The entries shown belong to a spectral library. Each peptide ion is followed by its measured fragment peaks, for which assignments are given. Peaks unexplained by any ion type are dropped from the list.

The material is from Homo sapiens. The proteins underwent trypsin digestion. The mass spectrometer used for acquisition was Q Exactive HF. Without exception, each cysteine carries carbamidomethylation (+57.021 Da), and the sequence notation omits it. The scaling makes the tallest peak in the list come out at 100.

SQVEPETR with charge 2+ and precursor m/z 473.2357
72.082	3	immonium V
175.119	5	y1
188.104	3	a2
198.089	3	b2-H2O
199.071	11	b2-NH3
216.098	100	b2
229.117	3	int VE
276.168	24	y2
298.140	3	b3-NH3
315.165	18	b3
420.713	3	y7-H2O^2
485.236	3	y4-NH3
502.262	80	y4
613.293	4	y5-H2O
631.304	31	y5
730.373	63	y6
Certainty: 99%

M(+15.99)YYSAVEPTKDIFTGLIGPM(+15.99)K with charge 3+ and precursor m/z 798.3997
171.113	8	int AV
199.107	8	int PT
201.124	17	int VE-CO
229.117	8	int VE
247.107	9	b2-CH4SO
251.103	8	int YS
258.146	8	int SAV
283.111	100	a2
311.106	59	b2
327.203	19	y3-CH4SO
384.225	26	y4-CH4SO
387.187	7	int SAVE
391.200	22	y3
410.172	16	b3-CH4SO
442.227	10	int PTKD
448.222	60	y4
474.170	51	b3
497.306	10	y5-CH4SO
538.292	9	y10-NH3^2
555.315	12	int PTKDI
561.307	19	y5
651.290	9	b11^2
667.412	10	y7-CH4SO
674.392	9	y6
731.418	25	y7
735.421	10	y14-CH4SO^2
758.415	4	y14-H2O^2
767.422	26	y14^2
768.464	18	y8-CH4SO
796.347	11	b7-CH4SO
823.426	13	y15-NH3^2
831.935	9	y15^2
832.458	38	y8
916.995	9	y17^2
928.516	19	y18-CH4SO^2
951.502	10	y18-H2O^2
960.513	32	y18^2
979.529	41	y9
1010.043	23	y19-CH4SO^2
1042.045	35	y19^2
1092.608	16	y10
1207.646	19	y11
1301.574	9	b11
1302.568	11	b11 iso1
1469.829	11	y14-CH4SO
1533.835	20	y14
Certainty: 99%

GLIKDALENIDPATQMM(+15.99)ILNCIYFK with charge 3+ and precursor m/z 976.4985
294.180	33	y2
388.165	9	int LNC
457.239	50	y3
583.312	14	b11-NH3^2
598.358	13	b6
711.438	25	b7
730.364	38	y5
840.482	25	b8
844.392	64	y6
873.435	28	y14^2
929.462	10	b17^2
954.523	36	b9
957.489	71	y7
1067.599	32	b10
1070.567	36	y8
1165.604	15	b11-NH3
1182.639	100	b11
1217.621	67	y9
1333.691	28	b13-NH3
1348.638	44	y10
1577.781	13	y12
1745.845	12	y14
Certainty: 85%
Runners-up: GLIKDALENIDPATQM(+15.99)MILNCIYFK - 10%